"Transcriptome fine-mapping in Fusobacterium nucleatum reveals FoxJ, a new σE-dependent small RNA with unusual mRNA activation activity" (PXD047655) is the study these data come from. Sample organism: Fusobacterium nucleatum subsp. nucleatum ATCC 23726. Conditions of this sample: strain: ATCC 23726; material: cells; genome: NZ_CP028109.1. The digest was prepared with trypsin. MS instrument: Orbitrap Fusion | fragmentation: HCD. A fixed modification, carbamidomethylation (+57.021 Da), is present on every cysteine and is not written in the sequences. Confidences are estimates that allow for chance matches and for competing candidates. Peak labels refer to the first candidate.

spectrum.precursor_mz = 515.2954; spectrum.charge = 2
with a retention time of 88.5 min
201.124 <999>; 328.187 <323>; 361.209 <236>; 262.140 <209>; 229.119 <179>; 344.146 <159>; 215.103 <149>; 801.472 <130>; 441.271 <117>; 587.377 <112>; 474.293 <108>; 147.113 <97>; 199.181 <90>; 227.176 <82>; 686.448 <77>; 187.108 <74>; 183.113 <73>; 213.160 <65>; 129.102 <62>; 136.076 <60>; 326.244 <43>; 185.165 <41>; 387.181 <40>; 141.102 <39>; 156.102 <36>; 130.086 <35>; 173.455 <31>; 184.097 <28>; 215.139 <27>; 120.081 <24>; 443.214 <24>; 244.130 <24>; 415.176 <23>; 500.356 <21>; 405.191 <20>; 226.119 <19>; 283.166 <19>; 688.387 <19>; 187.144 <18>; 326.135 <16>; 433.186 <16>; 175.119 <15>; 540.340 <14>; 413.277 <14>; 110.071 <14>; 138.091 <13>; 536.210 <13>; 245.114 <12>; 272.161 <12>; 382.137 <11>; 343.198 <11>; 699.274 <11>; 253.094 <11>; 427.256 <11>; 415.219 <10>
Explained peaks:
129.10  y1-H2O
130.09  y1-NH3
147.11  y1
185.17  int. VL-CO
187.11  int. DV-CO
199.18  int. LI-CO
201.12  a2
213.16  int. VL
215.10  int. DV
227.18  int. LI
229.12  b2
244.13  y2-H2O
245.11  y2-NH3
262.14  y2
326.14  b3-H2O
326.24  int. VLI
328.19  int. LDV
343.20  y3-H2O
344.15  b3
361.21  y3
415.22  a4
441.27  int. LDVL
443.21  b4
474.29  y4
587.38  y5
686.45  y6
801.47  y7
Potential peptides:
1. DLDVLIVDK, probability 0.99
Chemical formula: C46H80N10O16; Share of listed intensity explained: 84%; Bonds covered: 7 of 8; Source protein: FAD:protein FMN transferase (HMPREF0397_1843, D5RF58); Protein positions: 314-322; Measured neutral mass: 1028.576 Da; Stretches of unproven order: D1-L2